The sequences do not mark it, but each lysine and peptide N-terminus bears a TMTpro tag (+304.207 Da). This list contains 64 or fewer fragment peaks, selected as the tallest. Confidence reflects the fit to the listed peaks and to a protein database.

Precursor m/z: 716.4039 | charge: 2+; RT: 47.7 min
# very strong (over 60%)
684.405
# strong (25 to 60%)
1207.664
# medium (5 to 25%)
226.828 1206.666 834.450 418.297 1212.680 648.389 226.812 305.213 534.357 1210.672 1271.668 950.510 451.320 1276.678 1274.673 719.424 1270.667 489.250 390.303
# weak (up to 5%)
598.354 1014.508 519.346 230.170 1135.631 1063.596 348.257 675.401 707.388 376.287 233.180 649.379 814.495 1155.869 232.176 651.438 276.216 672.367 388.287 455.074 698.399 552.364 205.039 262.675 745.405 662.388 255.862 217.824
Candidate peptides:
1) LTEADM[Oxidation]K, probability 99%
Modified residues: oxidation on M6
Intensity explained: 50%
Protein's organism: Bdellovibrio bacteriovorus
Observed mass: 1430.793 Da
Residues whose order the peaks leave open: none
Peak assignments:
451.320,y1 +K
598.354,y2 +M[Oxidation]
1014.508,y6
418.297,b1 +L
519.346,b2 +T
648.389,b3 +E
719.424,b4 +A
834.450,b5 +D
534.357,y2-CH4SO
649.379,y3-CH4SO
950.510,y6-CH4SO
390.303,a1
684.405,precursor-CH4SO^2+
305.213,whole tag

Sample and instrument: The sample derives from Bdellovibrio bacteriovorus HD100. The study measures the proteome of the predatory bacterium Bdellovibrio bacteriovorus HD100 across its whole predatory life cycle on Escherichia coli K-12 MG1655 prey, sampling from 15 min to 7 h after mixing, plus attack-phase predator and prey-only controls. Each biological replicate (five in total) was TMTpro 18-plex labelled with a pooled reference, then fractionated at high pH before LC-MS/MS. Experimental condition: strain: HD100 and K-12 MG1655; material: cell pellet; genotype: wild type; medium: Ca/HEPES buffer. The enzyme used for digestion was trypsin. The instrument in this experiment was Orbitrap Fusion Lumos.